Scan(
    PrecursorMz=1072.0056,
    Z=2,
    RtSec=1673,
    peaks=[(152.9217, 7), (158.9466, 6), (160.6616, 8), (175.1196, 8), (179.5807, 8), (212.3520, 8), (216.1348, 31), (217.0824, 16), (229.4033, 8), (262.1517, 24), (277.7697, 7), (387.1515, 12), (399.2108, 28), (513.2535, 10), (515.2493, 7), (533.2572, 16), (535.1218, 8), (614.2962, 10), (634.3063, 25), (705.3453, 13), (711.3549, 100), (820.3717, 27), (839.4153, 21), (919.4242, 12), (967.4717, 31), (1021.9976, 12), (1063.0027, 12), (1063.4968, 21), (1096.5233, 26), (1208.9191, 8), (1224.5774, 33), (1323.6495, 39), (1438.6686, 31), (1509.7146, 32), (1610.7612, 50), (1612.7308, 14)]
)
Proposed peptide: TDTSKTADVQEQQPTNHSR
Probability correct: 0.99
Modifications: none
Monoisotopic mass: 2141.9938 Da
Share of listed intensity explained: 86%
Bonds covered: 15 of 18
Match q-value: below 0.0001
Species: Leishmania tarentolae
Observed mass: 2141.997 Da
What each peak is: y1 (175.1196), int SK (216.1348), b2 (217.0824), y2 (262.1517), b4-H2O (387.1515), y3 (399.2108), y4 (513.2535), b5-H2O (515.2493), b5 (533.2572), y5 (614.2962), b6 (634.3063), b7 (705.3453), y6 (711.3549), b8 (820.3717), y7 (839.4153), y8 (967.4717), precursor-H2O++ (1063.0027), precursor-NH3++ (1063.4968), y9 (1096.5233), y10 (1224.5774), y11 (1323.6495), y12 (1438.6686), y13 (1509.7146), y14 (1610.7612)

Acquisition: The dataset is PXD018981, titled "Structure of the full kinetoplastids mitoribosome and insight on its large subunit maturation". Species in the dataset: Leishmania tarentolae and Trypanosoma cruzi cruzi. Peptides were generated by digestion with trypsin. The instrument in this experiment was Q Exactive; ions were fragmented by HCD.